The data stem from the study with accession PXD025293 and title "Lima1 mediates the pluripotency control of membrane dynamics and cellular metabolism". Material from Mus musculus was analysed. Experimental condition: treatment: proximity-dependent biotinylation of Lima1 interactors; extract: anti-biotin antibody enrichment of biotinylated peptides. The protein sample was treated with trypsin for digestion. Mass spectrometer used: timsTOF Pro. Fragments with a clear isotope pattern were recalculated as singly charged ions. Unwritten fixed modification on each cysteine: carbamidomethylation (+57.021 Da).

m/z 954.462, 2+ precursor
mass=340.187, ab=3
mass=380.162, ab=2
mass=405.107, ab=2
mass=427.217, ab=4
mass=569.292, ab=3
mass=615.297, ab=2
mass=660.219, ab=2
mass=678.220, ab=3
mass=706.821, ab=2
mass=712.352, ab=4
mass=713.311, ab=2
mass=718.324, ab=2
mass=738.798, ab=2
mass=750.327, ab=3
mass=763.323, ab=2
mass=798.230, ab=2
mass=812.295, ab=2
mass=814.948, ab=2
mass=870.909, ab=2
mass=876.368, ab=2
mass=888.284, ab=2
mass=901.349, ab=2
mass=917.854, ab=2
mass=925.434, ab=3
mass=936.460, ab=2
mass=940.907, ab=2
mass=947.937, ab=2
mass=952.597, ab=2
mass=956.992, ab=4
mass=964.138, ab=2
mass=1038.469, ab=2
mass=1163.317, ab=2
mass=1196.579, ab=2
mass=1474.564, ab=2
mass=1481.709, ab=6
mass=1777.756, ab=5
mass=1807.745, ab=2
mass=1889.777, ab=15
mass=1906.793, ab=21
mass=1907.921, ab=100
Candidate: PLESPTSPVSNETTSSFK (low, 60%) or something unlisted (low, 40%)
Measured neutral mass: 1906.909 Da
Fragment annotation:
1907.921	prec
1481.709	y14
712.352	b7
427.217	b4
569.292	y5
340.187	b3
1196.579	y11